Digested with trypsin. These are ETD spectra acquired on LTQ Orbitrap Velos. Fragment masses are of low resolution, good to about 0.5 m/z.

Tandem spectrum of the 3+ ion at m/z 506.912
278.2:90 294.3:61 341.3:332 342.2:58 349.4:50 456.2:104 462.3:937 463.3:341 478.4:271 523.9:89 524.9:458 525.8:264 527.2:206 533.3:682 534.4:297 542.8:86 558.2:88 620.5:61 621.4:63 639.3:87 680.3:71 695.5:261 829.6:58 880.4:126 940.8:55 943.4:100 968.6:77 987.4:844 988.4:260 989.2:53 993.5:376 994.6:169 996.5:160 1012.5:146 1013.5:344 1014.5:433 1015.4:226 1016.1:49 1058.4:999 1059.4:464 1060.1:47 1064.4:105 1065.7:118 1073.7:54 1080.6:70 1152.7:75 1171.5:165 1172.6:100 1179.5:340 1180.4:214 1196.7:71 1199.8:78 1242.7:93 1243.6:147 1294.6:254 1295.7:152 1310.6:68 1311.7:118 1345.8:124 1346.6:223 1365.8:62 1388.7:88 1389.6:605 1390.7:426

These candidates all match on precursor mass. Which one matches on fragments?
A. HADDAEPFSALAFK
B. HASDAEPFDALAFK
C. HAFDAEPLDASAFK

Best fit: A

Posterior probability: 99%
Peak labels:
* 278.2 = z2
* 341.3 = c3
* 456.2 = c4
* 462.3 = z4
* 527.2 = c5
* 533.3 = z5
* 695.5 = c13²⁺
* 987.4 = c9
* 993.5 = z9
* 1058.4 = c10
* 1064.4 = z10
* 1171.5 = c11
* 1179.5 = z11
* 1242.7 = c12
* 1294.6 = z12
* 1365.8 = z13
* 1389.6 = c13